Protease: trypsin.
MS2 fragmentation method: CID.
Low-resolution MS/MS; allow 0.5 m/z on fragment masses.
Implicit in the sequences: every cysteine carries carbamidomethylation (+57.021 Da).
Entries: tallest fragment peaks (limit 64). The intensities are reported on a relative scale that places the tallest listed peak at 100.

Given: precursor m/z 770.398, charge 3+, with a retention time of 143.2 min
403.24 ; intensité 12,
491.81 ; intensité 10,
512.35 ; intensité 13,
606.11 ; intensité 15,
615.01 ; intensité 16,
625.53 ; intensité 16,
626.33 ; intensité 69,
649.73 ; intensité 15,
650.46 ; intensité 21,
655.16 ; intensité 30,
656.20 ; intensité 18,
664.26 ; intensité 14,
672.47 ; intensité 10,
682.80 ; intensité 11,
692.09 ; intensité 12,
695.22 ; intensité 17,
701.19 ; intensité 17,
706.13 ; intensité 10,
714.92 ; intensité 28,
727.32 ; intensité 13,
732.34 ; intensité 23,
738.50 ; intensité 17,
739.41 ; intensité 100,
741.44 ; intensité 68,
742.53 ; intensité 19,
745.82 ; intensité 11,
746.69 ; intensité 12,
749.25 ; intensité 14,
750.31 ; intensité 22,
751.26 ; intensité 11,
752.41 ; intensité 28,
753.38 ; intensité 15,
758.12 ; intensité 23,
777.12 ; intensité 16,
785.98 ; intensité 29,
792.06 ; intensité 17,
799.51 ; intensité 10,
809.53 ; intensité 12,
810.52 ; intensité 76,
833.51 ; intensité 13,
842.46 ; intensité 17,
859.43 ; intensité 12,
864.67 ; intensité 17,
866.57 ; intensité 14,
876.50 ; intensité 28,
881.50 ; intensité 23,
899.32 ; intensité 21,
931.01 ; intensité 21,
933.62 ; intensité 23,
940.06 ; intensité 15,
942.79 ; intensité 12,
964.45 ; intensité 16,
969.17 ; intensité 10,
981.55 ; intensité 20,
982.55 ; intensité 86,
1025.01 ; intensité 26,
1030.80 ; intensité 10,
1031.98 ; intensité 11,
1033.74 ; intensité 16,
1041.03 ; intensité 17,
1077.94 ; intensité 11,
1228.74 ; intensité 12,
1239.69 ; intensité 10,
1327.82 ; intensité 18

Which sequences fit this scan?
MEGLFNAIK[Label:13C(6)15N(2)]DTVTAAINNDGAK[Label:13C(6)15N(2)] [99%]

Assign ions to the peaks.
a(4) (403.24), y(10)++ (491.81), y(5) (512.35), b(11)++ (615.01), y(6) (626.33), b(13)++ (714.92), y(7) (739.41), b(14)-H2O++ (741.44), b(15)-H2O++ (777.12), b(15)++ (785.98), y(16)++ (809.53), y(8) (810.52), b(16)-H2O++ (833.51), b(16)++ (842.46), b(8)-NH3 (859.43), y(17)++ (866.57), b(8) (876.50), y(9) (881.50), y(18)++ (940.06), y(10) (982.55), y(20)++ (1025.01), b(20)-H2O++ (1033.74), b(11) (1228.74)

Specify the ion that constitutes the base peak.
m/z 739.41: y(7), the last 7 residues (INNDGAK), charge 1+.

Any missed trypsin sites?
There are none.